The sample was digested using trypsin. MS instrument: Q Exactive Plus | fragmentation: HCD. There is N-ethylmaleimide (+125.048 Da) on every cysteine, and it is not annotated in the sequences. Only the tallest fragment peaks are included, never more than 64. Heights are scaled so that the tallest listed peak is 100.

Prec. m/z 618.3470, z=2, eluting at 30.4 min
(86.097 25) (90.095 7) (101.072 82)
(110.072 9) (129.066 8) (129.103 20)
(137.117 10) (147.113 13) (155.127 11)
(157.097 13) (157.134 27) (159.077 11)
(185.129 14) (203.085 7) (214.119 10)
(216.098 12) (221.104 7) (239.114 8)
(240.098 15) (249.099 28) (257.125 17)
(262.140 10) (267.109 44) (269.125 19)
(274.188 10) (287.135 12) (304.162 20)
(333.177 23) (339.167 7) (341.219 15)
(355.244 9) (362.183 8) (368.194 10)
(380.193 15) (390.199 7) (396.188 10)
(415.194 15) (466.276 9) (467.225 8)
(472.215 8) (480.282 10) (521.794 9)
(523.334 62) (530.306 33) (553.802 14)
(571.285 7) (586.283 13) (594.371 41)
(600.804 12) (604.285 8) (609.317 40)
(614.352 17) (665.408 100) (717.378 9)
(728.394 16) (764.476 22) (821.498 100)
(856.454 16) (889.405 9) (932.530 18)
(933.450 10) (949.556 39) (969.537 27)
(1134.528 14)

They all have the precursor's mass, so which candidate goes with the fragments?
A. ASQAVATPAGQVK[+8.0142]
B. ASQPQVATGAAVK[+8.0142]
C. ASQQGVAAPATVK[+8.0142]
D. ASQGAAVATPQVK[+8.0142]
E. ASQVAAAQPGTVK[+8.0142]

C, peptide ASQQGVAAPATVK[+8.0142].

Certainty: secure
Explained peaks: {"y1": 155.127, "y3": 355.244, "y5": 523.334, "y6": 594.371, "y7": 665.408, "y8": 764.476, "y9": 821.498, "y10": 949.556, "b2": 159.077, "b3": 287.135, "b4": 415.194, "b5": 472.215, "b6": 571.285, "y1-H2O": 137.117, "y10-NH3": 932.530, "y10-H2O²⁺": 466.276, "y11-H2O²⁺": 530.306, "b3-H2O": 269.125, "int(GV-CO)": 129.103, "int(GV)": 157.097, "int(SQ)": 216.098, "int(QQ)": 257.125, "imm Q": 101.072}